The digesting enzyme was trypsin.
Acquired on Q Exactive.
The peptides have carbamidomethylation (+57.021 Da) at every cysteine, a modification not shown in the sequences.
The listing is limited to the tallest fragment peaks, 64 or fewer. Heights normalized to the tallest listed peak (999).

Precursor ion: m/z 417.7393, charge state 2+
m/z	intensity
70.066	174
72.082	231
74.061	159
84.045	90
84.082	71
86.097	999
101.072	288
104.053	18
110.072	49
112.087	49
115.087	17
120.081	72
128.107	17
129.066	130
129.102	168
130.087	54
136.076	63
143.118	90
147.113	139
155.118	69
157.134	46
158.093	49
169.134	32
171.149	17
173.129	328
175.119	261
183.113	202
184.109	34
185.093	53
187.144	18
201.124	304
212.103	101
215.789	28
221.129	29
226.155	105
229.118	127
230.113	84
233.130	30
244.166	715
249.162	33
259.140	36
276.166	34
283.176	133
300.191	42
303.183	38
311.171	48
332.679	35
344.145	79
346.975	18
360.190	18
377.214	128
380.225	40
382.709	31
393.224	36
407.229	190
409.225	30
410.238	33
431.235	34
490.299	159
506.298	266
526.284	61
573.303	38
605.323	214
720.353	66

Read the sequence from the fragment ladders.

The precursor ion at m/z 417.7393 carries charge 2+, so its neutral mass is 833.464 Da.

y series, read from the C-terminus, starting from water plus a proton (19.018):
y1 147.113: +128.095 = K
y2 244.166: +97.053 = P
y3 407.229: +163.063 = Y
y4 506.298: +99.069 = V
The last y ion falls 328.17 short of MH+, which corresponds to residues left unassigned

b series | from N-terminus | start H+ (1.007):
b ion 129.066: +128.059 = a gap consistent with Q, or A + G
b ion 230.113: +101.047 = T

The complement of y 506.298 lies 99.07 from b 230.113: V

Combined: [128.059]TVVYPK. These steps give only the mass of each gap.

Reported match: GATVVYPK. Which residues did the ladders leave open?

Gap 128.059 -> GA (128.059)
The peptide's calculated mass is 833.465 Da.

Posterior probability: 99%
Explained peaks: 147.113 (y1), 244.166 (y2), 407.229 (y3), 506.298 (y4), 129.066 (b2), 230.113 (b3), 129.102 (y1-H2O), 130.087 (y1-NH3), 226.155 (y2-H2O), 380.225 (y7-H2O 2+), 212.103 (b3-H2O), 311.171 (b4-H2O), 410.238 (b5-H2O), 573.303 (b6-H2O), 101.072 (a2), 409.225 (precursor-NH3 2+), 300.191 (internal-TVV), 360.190 (internal-VYP), 70.066 (imm. P), 72.082 (imm. V), 74.061 (imm. T), 84.082 (imm. K-NH3), 136.076 (imm. Y)